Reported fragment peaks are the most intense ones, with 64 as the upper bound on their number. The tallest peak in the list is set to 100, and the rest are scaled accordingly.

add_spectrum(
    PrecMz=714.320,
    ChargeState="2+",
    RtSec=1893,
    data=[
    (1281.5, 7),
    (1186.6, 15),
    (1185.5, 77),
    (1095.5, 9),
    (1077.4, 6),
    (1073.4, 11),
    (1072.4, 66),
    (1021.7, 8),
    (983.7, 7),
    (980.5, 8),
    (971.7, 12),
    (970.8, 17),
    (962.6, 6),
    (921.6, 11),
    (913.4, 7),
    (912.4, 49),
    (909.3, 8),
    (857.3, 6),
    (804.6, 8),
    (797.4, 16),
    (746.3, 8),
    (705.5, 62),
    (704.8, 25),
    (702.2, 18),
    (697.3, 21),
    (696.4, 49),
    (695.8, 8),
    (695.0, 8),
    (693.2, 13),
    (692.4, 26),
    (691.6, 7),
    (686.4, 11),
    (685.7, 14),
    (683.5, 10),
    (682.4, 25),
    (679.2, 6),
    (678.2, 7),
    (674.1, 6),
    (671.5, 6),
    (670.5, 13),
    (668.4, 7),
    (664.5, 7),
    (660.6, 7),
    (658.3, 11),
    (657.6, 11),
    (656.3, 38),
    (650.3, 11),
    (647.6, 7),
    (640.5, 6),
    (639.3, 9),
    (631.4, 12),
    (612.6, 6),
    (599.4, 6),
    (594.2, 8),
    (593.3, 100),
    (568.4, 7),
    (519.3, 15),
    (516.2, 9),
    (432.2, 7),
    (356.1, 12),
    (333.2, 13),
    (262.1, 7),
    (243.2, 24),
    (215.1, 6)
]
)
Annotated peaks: 262.1 y(2); 333.2 y(3); 432.2 y(4); 519.3 y(5); 682.4 y(6); 797.4 y(7); 912.4 y(8); 1072.4 y(9); 1185.5 y(10); 593.3 y(10)(2+); 243.2 b(2); 356.1 b(3); 516.2 b(4); 631.4 b(5); 746.3 b(6); 909.3 b(7); 1095.5 b(9); 1281.5 b(11); 664.5 y(6)-H2O; 1077.4 b(9)-H2O; 215.1 a(2); 705.5 prec-H2O(2+); 683.5 y(6) isotope; 913.4 y(8) isotope; 1073.4 y(9) isotope; 1186.6 y(10) isotope
Plausible peptides: {"LELC(+57.02)DDYSVADK": "very strong, 99%"}
PTMs: carbamidomethylation on C4 | Elemental formula: C60H94N14O24S | Cleavages seen: 10 of 11 | Neutral mass: 1426.625 Da | Peptide ends: one end was not made by the enzyme | Residues whose order the peaks leave open: L1-E2

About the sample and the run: Experimental condition: run type: standard; material: synthetic tryptic peptide pool. Recorded with CID fragmentation (instrument: Orbitrap Fusion ETD). Fragment tolerance: 0.5 m/z. The sample consists of synthetic peptides.